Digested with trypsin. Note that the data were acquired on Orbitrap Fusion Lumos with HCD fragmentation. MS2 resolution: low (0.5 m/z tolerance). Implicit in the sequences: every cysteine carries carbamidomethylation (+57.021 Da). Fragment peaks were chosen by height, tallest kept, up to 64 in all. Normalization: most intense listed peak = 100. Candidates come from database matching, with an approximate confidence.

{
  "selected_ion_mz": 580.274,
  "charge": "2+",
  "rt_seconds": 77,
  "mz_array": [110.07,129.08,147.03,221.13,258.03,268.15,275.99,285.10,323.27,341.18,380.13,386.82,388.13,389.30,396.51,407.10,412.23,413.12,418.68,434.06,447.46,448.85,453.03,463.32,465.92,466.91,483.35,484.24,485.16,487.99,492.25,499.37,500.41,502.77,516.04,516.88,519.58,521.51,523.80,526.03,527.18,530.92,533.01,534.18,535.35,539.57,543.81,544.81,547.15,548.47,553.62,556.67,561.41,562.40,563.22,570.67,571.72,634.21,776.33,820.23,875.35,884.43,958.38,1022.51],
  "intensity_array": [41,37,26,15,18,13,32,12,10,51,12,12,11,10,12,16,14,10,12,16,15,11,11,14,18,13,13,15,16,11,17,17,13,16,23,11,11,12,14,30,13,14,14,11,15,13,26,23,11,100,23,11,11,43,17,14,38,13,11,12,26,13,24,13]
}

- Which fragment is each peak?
  129.08,y1-H2O
147.03,y1
258.03,y2-H2O or y4-H2O++
275.99,y2
285.10,b2
388.13,y3-NH3
526.03,b4
527.18,b4 isotope
533.01,y4
634.21,y5
875.35,y7
884.43,b7
1022.51,y8

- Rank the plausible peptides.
  HM(ox)QITQEEK
Confidence: 0.99

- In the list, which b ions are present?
  b2, b4 and b7.

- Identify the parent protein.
  Titin (TTN, Q8WZ42), residues 10567 to 10575.